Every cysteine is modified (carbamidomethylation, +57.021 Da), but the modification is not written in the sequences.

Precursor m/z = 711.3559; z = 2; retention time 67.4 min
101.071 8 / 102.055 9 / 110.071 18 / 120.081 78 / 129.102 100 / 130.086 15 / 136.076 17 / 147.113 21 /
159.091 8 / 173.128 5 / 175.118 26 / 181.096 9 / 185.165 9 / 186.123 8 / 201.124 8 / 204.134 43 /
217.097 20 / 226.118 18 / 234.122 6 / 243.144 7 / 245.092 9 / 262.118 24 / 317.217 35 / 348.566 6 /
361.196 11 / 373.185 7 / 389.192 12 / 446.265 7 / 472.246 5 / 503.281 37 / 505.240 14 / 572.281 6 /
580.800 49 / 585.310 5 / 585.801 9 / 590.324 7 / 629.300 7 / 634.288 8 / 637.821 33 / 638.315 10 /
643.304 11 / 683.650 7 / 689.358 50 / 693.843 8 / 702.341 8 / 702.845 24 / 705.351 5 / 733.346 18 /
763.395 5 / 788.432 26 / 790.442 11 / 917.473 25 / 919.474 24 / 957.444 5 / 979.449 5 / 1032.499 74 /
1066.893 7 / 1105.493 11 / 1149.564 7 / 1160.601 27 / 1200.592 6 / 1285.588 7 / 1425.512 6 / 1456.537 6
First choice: FNKDEVWGELGK (almost certain)
Modifications: none; Monoisotopic mass: 1420.6987 Da; Mass error: -1.0 ppm
Fragment ions:
101.071 8 <unknown> / 102.055 9 <imm E> / 110.071 18 <unknown> / 120.081 78 <imm F> / 129.102 100 <y1-H2O> / 130.086 15 <y1-NH3> / 136.076 17 <unknown> / 147.113 21 <y1> /
159.091 8 <imm W> / 173.128 5 <unknown> / 175.118 26 <unknown> / 181.096 9 <unknown> / 185.165 9 <unknown> / 186.123 8 <y2-H2O> / 201.124 8 <unknown> / 204.134 43 <y2> /
217.097 20 <unknown> / 226.118 18 <unknown> / 234.122 6 <a2> / 243.144 7 <int(NK)> / 245.092 9 <b2-NH3> / 262.118 24 <b2> / 317.217 35 <y3> / 348.566 6 <unknown> /
361.196 11 <unknown> / 373.185 7 <b3-NH3> / 389.192 12 <unknown> / 446.265 7 <y4> / 472.246 5 <unknown> / 503.281 37 <y5> / 505.240 14 <b4> / 572.281 6 <unknown> /
580.800 49 <y10(2+)> / 585.310 5 <unknown> / 585.801 9 <unknown> / 590.324 7 <unknown> / 629.300 7 <b11-H2O(2+)> / 634.288 8 <b5> / 637.821 33 <y11(2+)> / 638.315 10 <unknown> /
643.304 11 <unknown> / 683.650 7 <unknown> / 689.358 50 <y6> / 693.843 8 <unknown> / 702.341 8 <unknown> / 702.845 24 <p-NH3(2+)> / 705.351 5 <a6> / 733.346 18 <b6> /
763.395 5 <unknown> / 788.432 26 <y7> / 790.442 11 <unknown> / 917.473 25 <y8> / 919.474 24 <unknown> / 957.444 5 <unknown> / 979.449 5 <unknown> / 1032.499 74 <y9> /
1066.893 7 <unknown> / 1105.493 11 <b9> / 1149.564 7 <unknown> / 1160.601 27 <y10> / 1200.592 6 <unknown> / 1285.588 7 <unknown> / 1425.512 6 <unknown> / 1456.537 6 <unknown>

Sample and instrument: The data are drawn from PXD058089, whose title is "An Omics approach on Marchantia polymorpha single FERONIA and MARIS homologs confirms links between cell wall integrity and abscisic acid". The biological source of the sample is Marchantia polymorpha. Protease: trypsin. Measured on Q Exactive Plus (HCD).